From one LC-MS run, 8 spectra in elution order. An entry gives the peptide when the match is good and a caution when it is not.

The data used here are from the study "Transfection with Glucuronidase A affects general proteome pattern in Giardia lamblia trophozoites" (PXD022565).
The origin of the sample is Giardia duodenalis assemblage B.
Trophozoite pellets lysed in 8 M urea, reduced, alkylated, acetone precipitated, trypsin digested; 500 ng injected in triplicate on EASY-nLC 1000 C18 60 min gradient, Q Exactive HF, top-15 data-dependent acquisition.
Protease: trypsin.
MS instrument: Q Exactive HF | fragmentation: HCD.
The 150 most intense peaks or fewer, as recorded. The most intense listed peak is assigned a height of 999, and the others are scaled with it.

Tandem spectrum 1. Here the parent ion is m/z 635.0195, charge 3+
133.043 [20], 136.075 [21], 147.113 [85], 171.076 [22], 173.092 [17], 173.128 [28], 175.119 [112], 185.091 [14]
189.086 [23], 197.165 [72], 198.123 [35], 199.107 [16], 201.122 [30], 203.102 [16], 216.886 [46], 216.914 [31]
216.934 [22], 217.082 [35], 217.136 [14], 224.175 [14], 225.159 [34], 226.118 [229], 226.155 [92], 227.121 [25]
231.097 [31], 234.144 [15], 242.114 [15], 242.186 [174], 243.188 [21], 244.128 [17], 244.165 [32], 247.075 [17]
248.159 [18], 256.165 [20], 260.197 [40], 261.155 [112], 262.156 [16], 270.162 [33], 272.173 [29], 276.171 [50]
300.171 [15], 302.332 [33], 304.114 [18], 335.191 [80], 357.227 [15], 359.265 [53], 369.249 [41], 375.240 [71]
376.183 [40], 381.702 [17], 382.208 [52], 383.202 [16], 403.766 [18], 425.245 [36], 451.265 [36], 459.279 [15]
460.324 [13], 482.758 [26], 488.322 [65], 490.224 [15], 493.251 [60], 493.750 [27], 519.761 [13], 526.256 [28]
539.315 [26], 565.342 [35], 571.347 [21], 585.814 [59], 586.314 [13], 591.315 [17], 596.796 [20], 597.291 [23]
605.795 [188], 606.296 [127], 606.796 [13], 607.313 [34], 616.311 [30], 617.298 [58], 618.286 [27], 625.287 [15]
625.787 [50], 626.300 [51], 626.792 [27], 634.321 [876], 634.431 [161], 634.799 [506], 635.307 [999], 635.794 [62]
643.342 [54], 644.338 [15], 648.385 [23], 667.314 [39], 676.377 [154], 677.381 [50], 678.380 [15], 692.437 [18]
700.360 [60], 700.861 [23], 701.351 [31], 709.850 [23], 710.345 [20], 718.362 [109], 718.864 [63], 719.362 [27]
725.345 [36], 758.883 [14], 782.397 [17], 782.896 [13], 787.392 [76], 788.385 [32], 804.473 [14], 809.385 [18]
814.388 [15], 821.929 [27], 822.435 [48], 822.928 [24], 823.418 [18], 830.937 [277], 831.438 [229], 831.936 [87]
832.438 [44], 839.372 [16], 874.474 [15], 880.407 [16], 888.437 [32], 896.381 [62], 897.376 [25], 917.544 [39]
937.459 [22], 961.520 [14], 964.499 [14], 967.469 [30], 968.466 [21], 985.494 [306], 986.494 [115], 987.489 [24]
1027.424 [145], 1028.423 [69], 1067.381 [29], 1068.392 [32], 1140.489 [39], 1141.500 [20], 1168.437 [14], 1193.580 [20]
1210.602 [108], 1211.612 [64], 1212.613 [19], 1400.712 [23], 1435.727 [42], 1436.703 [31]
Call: LKPKPQPQPTSGPGIDNK via the M+1 peak
Reliability: 99%
Runners-up: -
Modified residues: none
Residues the ladder does not order: L1-K2, P5-Q6, P7-Q8, P13-I15
Peaks accounted for: y1 at 147.113 | internal TS-H2O at 171.076 | internal TS at 189.086 | internal PQ-CO at 198.123 | internal PT at 199.107 | b2-H2O at 224.175 | b2-NH3 at 225.159 | internal PQ at 226.118 | internal KP at 226.155 | internal PQ 13C at 227.121 | internal SGP at 242.114 | b2 at 242.186 | b2 13C at 243.188 | y2-NH3 at 244.128 | y2 at 261.155 | y2 13C at 262.156 | y3 at 376.183 | internal PKPQ at 451.265 | b8++ at 459.279 | y10++ at 493.251 | y10++ 13C at 493.750 | y12-H2O++ at 596.796 | y12-NH3++ at 597.291 | y12++ at 605.795 | y12++ 13C at 606.296 | y12++ 13C2 at 606.796 | y6 at 643.342 | internal PKPQPQ at 676.377 | internal PKPQPQ 13C at 677.381 | internal PKPQPQ 13C2 at 678.380 | b6 at 692.437 | y7 at 700.360 | y14-NH3++ at 709.850 | y14++ at 718.362 | y14++ 13C at 718.864 | y14++ 13C2 at 719.362 | y15++ at 782.397 | y15++ 13C at 782.896 | y8 at 787.392 | y16-H2O++ at 821.929 | y16-NH3++ at 822.435 | y16++ at 830.937 | y16++ 13C at 831.438 | y16++ 13C2 at 831.936 | y16++ 13C3 at 832.438 | y9 at 888.437 | b8 at 917.544 | y10-H2O at 967.469 | y10-H2O 13C at 968.466 | y10 at 985.494 | y10 13C at 986.494 | y10 13C2 at 987.489 | y12-NH3 at 1193.580 | y12 at 1210.602 | y12 13C at 1211.612 | y12 13C2 at 1212.613 | y14 at 1435.727

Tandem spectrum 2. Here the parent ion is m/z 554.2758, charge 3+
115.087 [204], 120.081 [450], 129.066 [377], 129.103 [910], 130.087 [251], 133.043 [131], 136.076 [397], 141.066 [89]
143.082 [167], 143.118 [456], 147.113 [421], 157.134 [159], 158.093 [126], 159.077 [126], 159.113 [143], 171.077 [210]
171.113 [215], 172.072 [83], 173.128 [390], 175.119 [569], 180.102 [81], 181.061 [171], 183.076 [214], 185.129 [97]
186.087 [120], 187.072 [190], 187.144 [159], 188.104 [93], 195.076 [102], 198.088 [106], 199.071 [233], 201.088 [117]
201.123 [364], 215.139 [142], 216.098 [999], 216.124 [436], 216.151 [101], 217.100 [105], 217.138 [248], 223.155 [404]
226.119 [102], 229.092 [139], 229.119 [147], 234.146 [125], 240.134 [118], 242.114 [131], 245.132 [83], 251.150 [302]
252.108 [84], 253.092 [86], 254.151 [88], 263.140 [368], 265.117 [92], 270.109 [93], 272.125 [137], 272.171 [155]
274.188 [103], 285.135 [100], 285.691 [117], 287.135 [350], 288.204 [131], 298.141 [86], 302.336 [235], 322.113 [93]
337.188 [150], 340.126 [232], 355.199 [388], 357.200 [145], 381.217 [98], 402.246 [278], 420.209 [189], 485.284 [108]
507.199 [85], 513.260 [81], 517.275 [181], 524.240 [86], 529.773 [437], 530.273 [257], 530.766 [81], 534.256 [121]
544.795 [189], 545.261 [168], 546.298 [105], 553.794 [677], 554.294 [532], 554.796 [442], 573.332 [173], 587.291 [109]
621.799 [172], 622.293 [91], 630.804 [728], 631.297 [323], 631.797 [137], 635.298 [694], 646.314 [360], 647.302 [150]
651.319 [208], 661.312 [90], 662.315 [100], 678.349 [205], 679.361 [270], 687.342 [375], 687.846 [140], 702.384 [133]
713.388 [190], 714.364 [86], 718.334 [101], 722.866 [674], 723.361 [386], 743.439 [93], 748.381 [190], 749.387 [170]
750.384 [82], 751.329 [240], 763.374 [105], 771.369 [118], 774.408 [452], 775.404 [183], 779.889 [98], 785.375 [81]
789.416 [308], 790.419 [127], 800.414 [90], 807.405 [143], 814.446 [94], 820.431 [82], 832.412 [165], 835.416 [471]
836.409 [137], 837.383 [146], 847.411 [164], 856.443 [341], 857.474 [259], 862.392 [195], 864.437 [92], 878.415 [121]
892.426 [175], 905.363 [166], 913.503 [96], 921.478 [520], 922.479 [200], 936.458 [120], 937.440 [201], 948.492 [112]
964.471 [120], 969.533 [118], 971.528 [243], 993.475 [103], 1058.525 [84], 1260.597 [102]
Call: TNAISDHFKEDQVR via the M+1 peak
Reliability: 99%
Runners-up: -
Modified residues: none
Residues the ladder does not order: none
Peaks accounted for: imm. F at 120.081 | y1-NH3 at 158.093 | y1 at 175.119 | a2 at 188.104 | b2-H2O at 198.088 | b2-NH3 at 199.071 | b2 at 216.098 | b2 13C at 217.100 | b3-NH3 at 270.109 | y2 at 274.188 | b3 at 287.135 | internal SDH-H2O at 322.113 | internal SDH at 340.126 | y3 at 402.246 | y4 at 517.275 | y8++ at 529.773 | y8++ 13C at 530.273 | y9++ at 587.291 | y10-H2O++ at 621.799 | y10-NH3++ at 622.293 | y10++ at 630.804 | y5 at 646.314 | y11++ at 687.342 | y11++ 13C at 687.846 | y12++ at 722.866 | y13-NH3++ at 771.369 | y6 at 774.408 | y13++ at 779.889 | y7 at 921.478 | y7 13C at 922.479 | y10 at 1260.597

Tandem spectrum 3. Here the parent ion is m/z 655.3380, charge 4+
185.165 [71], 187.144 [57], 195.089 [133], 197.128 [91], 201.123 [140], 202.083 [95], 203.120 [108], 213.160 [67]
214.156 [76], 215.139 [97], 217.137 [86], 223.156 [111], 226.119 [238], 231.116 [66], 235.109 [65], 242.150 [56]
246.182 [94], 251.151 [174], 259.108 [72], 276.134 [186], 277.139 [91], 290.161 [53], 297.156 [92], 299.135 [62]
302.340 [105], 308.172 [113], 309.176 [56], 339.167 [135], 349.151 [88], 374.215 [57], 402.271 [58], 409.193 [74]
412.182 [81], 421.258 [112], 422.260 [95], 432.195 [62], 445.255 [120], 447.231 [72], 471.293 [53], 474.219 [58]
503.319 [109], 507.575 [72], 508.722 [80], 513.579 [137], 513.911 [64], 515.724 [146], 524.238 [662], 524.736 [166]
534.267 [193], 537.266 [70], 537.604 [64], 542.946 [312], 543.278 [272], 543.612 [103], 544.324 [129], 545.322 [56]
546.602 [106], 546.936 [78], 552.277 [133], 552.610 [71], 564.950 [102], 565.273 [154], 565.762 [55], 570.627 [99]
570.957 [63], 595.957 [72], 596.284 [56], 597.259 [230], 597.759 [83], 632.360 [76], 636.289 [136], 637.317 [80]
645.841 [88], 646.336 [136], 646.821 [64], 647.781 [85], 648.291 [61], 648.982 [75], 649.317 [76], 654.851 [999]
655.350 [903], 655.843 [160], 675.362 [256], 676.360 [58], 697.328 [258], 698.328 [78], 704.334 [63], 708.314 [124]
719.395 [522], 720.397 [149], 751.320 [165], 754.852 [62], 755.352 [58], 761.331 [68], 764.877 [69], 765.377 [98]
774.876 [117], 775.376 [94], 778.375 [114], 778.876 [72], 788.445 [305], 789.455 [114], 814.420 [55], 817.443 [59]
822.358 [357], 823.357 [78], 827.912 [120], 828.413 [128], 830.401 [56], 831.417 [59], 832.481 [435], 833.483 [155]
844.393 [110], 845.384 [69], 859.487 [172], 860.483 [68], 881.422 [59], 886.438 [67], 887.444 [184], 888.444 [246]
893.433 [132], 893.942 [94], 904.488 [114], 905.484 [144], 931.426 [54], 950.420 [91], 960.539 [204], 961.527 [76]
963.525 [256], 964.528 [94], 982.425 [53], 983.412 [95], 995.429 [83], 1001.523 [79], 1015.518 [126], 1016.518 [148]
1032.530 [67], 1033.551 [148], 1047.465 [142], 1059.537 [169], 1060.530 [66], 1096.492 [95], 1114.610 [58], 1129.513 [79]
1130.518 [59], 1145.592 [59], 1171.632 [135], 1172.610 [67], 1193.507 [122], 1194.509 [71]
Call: YREVC(cam)HGNLKPSNVMISETGVVK via the M+1 peak
Reliability: 99%
Runners-up: -
Modified residues: carbamidomethylation on C5
Residues the ladder does not order: Y1-C5, G7-N8, K10-N13, G20-V21, V22-K23
Peaks accounted for: y2 at 246.182 | internal PSN at 299.135 | y6-NH3++ at 308.172 | y4 at 402.271 | b3-NH3 at 432.195 | y5 at 503.319 | b8++ at 508.722 | b14+++ at 552.277 | b14+++ 13C at 552.610 | b15+++ at 595.957 | y6 at 632.360 | b5 at 708.314 | y7 at 719.395 | y7 13C at 720.397 | b13++ at 778.375 | b13++ 13C at 778.876 | b14++ at 827.912 | b14++ 13C at 828.413 | y8 at 832.481 | y8 13C at 833.483 | b6 at 845.384 | b15++ at 893.433 | b15++ 13C at 893.942 | y9 at 963.525 | y9 13C at 964.528 | b9 at 1129.513 | b9 13C at 1130.518

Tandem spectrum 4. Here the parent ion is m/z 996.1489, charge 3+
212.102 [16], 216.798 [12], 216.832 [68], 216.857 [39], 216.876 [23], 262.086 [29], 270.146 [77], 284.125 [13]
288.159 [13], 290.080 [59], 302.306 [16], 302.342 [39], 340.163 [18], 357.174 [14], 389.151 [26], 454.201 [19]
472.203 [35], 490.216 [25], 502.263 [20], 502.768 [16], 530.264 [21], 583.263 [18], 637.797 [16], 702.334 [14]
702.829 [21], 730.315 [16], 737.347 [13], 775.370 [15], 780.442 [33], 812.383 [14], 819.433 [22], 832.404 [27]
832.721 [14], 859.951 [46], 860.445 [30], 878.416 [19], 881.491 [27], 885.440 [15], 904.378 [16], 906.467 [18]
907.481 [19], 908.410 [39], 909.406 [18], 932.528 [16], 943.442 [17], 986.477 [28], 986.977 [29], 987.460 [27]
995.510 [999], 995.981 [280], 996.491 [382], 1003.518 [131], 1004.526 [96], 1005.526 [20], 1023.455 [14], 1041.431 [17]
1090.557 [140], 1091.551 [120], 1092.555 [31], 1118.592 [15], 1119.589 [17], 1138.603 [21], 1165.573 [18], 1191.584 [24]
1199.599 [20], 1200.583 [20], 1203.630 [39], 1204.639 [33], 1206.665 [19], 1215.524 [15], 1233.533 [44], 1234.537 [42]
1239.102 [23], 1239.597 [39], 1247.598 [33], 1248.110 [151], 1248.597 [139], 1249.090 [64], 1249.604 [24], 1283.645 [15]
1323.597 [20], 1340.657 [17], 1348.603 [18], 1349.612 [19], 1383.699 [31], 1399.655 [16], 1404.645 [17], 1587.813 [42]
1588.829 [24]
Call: TSVSDPPQMESHTPNTAISPSTGNSALTR via the M+3 peak
Reliability: 65%
Runners-up: TSVSDPPQMESHTPN(deam)TAISPSTGNSALTR via the M+2 peak (25%)
Peaks accounted for (top candidate): b3-H2O at 270.146 | b3 at 288.159 | b4-H2O at 357.174 | internal QME at 389.151 | b5-H2O at 472.203 | b5 at 490.216 | y10++ at 502.263 | y10++ 13C at 502.768 | b8 at 812.383 | y8 at 819.433 | y9 at 906.467 | y10-NH3 at 986.477 | y10 at 1003.518 | y10 13C at 1004.526 | y10 13C2 at 1005.526 | y11 at 1090.557 | y11 13C at 1091.551 | y11 13C2 at 1092.555 | y12 at 1203.630 | y12 13C at 1204.639 | y24-NH3++ at 1239.102 | y24-NH3++ 13C at 1239.597 | y24++ at 1247.598 | y24++ 13C at 1248.110

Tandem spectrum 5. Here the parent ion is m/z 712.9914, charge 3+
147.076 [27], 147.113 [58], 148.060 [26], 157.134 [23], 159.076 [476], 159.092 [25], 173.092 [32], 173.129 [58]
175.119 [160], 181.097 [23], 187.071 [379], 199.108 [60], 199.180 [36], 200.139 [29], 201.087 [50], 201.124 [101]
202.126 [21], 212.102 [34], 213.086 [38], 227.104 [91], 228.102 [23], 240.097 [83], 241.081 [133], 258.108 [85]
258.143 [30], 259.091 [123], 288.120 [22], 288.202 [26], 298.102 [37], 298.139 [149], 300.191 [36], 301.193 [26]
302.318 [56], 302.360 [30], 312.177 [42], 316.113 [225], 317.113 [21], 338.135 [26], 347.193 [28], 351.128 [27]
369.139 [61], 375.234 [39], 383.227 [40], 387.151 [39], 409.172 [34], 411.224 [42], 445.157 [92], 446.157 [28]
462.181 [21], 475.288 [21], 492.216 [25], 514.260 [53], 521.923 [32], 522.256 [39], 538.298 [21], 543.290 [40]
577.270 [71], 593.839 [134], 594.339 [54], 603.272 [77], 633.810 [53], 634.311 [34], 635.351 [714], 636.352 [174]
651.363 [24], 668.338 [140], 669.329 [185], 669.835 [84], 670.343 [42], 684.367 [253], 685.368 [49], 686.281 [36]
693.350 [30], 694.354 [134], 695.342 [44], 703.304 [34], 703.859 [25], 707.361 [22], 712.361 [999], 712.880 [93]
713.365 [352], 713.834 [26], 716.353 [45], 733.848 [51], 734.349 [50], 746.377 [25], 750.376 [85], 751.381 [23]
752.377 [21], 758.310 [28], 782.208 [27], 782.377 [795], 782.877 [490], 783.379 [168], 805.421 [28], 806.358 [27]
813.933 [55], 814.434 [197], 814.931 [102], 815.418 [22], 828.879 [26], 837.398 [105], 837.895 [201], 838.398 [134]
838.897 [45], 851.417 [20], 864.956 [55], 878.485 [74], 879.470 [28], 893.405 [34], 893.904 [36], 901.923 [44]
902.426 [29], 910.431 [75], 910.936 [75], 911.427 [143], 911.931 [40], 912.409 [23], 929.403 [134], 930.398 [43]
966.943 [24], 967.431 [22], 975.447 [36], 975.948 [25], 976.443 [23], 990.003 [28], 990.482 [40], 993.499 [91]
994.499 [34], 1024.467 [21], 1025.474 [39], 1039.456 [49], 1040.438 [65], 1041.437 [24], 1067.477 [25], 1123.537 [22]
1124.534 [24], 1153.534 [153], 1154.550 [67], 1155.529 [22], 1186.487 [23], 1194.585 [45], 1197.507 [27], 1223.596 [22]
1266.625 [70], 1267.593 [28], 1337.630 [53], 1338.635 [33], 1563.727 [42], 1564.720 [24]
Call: DAEEQPEALC(cam)DKDPYSIR via the M+1 peak
Reliability: 99%
Runners-up: -
Modified residues: carbamidomethylation on C10
Residues the ladder does not order: D1-A2, D11-K12
Peaks accounted for: a2 at 159.076 | internal AE-CO at 173.092 | internal SI-CO at 173.129 | y1 at 175.119 | b2 at 187.071 | internal PE-CO at 199.108 | internal AE at 201.087 | internal SI at 201.124 | internal SI 13C at 202.126 | internal DP at 213.086 | internal PE at 227.104 | internal EQ-H2O at 240.097 | internal EE-H2O at 241.081 | internal EQ at 258.108 | internal EE at 259.091 | a3 at 288.120 | y2 at 288.202 | b3-H2O at 298.102 | internal PEA at 298.139 | b3 at 316.113 | internal EEQ-H2O at 369.139 | y3 at 375.234 | internal EEQ at 387.151 | internal PEAL at 411.224 | b4 at 445.157 | b4 13C at 446.157 | y4 at 538.298 | y9++ at 577.270 | y10++ at 633.810 | y10++ 13C at 634.311 | y5 at 635.351 | y5 13C at 636.352 | y11++ at 669.329 | y11++ 13C at 669.835 | internal PEALC(cam)D at 686.281 | y12++ at 733.848 | y12++ 13C at 734.349 | y6 at 750.376 | y6 13C at 751.381 | y13++ at 782.377 | y13++ 13C at 782.877 | y13++ 13C2 at 783.379 | y14-H2O++ at 837.398 | y14-NH3++ at 837.895 | y14-NH3++ 13C at 838.398 | y14-NH3++ 13C2 at 838.897 | y15-H2O++ at 901.923 | y15-H2O++ 13C at 902.426 | y16-NH3++ at 966.943 | y16++ at 975.447 | y16++ 13C at 975.948 | y16++ 13C2 at 976.443 | y8 at 993.499 | y8 13C at 994.499 | y9 at 1153.534 | y10 at 1266.625

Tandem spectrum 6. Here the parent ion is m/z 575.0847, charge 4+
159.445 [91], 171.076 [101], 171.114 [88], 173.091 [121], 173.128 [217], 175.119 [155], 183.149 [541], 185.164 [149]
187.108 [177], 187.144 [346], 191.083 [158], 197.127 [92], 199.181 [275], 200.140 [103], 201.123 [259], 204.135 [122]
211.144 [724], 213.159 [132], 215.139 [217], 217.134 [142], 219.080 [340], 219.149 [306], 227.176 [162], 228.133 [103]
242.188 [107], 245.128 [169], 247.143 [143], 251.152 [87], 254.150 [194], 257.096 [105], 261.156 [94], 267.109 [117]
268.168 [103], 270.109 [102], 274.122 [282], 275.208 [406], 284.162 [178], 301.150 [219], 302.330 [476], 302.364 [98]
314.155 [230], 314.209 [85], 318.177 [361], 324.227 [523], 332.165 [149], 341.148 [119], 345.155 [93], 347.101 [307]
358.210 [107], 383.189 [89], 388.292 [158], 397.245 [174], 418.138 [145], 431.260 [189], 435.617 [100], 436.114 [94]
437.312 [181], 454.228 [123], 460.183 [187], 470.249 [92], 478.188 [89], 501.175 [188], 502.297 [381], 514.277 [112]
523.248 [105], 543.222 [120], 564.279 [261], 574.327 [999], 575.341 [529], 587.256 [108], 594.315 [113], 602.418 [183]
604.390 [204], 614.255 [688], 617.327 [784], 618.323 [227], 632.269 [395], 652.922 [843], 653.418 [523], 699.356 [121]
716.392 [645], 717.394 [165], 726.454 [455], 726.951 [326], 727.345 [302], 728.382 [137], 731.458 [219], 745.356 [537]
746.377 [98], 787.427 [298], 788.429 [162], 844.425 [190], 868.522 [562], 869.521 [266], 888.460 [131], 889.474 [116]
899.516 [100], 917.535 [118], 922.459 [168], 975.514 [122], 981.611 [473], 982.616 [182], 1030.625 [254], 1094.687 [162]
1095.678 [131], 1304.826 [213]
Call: LC(cam)ADATLVFPLLLHETILKK via the M+2 peak
Reliability: 99%
Runners-up: -
Modified residues: carbamidomethylation on C2
Residues the ladder does not order: L1-C2, A5-T6, T16-I17
Peaks accounted for: b2 at 274.122 | y2 at 275.208 | internal TLV at 314.209 | internal PLL at 324.227 | b3 at 345.155 | internal C(cam)AD at 347.101 | internal FPL at 358.210 | y3 at 388.292 | internal C(cam)ADA at 418.138 | y11+++ at 435.617 | internal PLLL at 437.312 | b4 at 460.183 | y5 at 602.418 | y10++ at 604.390 | b6-H2O at 614.255 | b6 at 632.269 | y11++ at 652.922 | y11++ 13C at 653.418 | y12++ at 726.454 | y12++ 13C at 726.951 | b7-H2O at 727.345 | y6 at 731.458 | b7 at 745.356 | b8 at 844.425 | y7 at 868.522 | y7 13C at 869.521 | y8 at 981.611 | y8 13C at 982.616 | y9 at 1094.687 | y11 at 1304.826

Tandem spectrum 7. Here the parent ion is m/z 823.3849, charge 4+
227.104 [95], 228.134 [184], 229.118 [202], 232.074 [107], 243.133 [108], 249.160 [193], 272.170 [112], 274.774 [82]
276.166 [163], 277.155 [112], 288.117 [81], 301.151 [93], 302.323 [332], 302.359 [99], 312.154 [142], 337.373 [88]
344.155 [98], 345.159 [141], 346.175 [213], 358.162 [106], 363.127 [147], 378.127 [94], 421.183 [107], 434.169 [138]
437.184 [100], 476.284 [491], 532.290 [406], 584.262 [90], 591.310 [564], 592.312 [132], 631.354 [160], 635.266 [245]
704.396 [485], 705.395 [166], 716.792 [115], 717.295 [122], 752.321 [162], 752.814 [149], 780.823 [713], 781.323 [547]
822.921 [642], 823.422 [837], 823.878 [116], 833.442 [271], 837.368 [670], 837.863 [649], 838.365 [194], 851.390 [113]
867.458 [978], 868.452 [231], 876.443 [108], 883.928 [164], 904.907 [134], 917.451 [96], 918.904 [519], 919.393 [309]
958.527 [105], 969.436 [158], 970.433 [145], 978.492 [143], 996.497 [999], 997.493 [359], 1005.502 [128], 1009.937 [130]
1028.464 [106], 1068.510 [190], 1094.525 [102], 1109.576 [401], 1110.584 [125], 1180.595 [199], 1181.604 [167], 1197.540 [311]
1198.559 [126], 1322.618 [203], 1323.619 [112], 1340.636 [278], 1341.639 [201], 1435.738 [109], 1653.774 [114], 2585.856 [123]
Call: ASGGASGHHESGAYYAGLYLC(cam)AIEYIDSLTR via the M+1 peak
Reliability: 99%
Runners-up: -
Modified residues: carbamidomethylation on C21
Species: Giardia duodenalis
Residues the ladder does not order: A1-A5, S6-Y14, C21-A22, S28-L29, T30-R31
Peaks accounted for: internal ID at 229.118 | internal C(cam)A at 232.074 | internal IE at 243.133 | internal LY-CO at 249.160 | y2 at 276.166 | internal LY at 277.155 | b5 at 344.155 | internal LC(cam)A at 345.159 | b10-H2O++ at 437.184 | y4 at 476.284 | y5 at 591.310 | y5 13C at 592.312 | b14++ at 635.266 | y6 at 704.396 | y6 13C at 705.395 | b15++ at 716.792 | b15++ 13C at 717.295 | b16++ at 752.321 | b17++ at 780.823 | b17++ 13C at 781.323 | b18++ at 837.368 | b18++ 13C at 837.863 | b18++ 13C2 at 838.365 | y7 at 867.458 | b19++ at 918.904 | y8-H2O at 978.492 | y8 at 996.497 | y8 13C at 997.493 | y9 at 1109.576 | y9 13C at 1110.584 | y11-H2O at 1322.618 | y11-H2O 13C at 1323.619 | y11 at 1340.636 | y11 13C at 1341.639 | y12-H2O at 1435.738

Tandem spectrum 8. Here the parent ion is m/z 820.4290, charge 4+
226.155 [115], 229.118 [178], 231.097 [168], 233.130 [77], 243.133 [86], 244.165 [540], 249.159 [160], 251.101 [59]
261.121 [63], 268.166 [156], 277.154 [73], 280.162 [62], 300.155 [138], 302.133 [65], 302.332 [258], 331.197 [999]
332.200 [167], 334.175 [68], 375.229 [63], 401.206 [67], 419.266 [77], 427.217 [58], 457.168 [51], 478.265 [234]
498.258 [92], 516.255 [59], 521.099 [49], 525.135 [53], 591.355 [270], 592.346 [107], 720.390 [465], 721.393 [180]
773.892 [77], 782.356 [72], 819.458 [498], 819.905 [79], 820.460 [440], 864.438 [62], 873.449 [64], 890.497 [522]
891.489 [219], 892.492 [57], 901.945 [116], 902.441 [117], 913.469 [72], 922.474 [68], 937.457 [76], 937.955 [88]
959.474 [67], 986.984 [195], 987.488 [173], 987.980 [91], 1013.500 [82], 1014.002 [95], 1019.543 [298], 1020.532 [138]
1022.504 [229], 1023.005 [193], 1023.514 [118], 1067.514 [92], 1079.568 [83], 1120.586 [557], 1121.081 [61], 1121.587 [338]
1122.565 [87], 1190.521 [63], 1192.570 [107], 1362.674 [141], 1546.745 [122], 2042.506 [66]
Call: GIPYLHYDKIMTNPTVEALTEAVELFSPK via the M+2 peak
Reliability: 99%
Runners-up: -
Modified residues: none
Residues the ladder does not order: G1-P3, Y4-D8, K9-N13, P14-V16, A22-V23, P28-K29
Peaks accounted for: y2-H2O at 226.155 | internal VE at 229.118 | internal TE at 231.097 | internal PY-CO at 233.130 | internal EL at 243.133 | y2 at 244.165 | internal YL-CO at 249.159 | internal PY at 261.121 | b3 at 268.166 | internal YL at 277.154 | internal VEA at 300.155 | internal TEA at 302.133 | y3 at 331.197 | y3 13C at 332.200 | internal PTVE at 427.217 | y4 at 478.265 | internal PTVEA at 498.258 | b13+++ at 516.255 | y5 at 591.355 | y6 at 720.390 | y6 13C at 721.393 | b13++ at 773.892 | b15-NH3++ at 864.438 | y8 at 890.497 | b16-H2O++ at 913.469 | b16++ at 922.474 | b8 at 959.474 | b17++ at 986.984 | b17++ 13C at 987.488 | b18-H2O++ at 1013.500 | b18-H2O++ 13C at 1014.002 | y9 at 1019.543 | b18++ at 1022.504 | b18++ 13C at 1023.005 | b18++ 13C2 at 1023.514 | y10 at 1120.586 | y10 13C at 1121.587 | b13 at 1546.745